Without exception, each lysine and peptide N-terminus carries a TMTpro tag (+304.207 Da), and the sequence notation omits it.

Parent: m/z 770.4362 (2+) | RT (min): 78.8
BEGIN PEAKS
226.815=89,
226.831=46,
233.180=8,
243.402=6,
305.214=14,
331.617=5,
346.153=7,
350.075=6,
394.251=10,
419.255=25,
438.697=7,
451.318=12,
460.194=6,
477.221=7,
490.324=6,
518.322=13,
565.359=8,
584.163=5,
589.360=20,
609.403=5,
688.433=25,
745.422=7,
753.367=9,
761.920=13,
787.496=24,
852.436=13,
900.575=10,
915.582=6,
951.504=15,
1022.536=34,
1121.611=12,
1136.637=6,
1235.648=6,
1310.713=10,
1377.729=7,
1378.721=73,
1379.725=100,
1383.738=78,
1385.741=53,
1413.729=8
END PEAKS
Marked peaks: 305.214 -> tag ion; 346.153 -> y3-NH3; 419.255 -> b1; 460.194 -> y4-NH3; 477.221 -> y4; 490.324 -> a2; 518.322 -> b2; 589.360 -> b3; 688.433 -> b4; 753.367 -> y6; 761.920 -> precursor-NH3 2+; 787.496 -> b5; 852.436 -> y7; 900.575 -> b6; 951.504 -> y8; 1022.536 -> y9; 1121.611 -> y10
What it could be: {"NVAVVLYNMGR": "very high"}
Mods: only the fixed ones
Matched intensity: 31%
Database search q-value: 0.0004
Protein match: diguanylate cyclase (Bd3766, Q6MGZ9)
Species: Bdellovibrio bacteriovorus

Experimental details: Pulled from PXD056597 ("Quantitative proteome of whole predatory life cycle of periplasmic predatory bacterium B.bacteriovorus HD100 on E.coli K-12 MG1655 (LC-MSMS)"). Taxon: Bdellovibrio bacteriovorus HD100. Sample conditions: strain: HD100 and K-12 MG1655; material: cell pellet; genotype: wild type; medium: Ca/HEPES buffer. Proteolysis: trypsin. Tandem mass spectra were obtained on Orbitrap Fusion Lumos.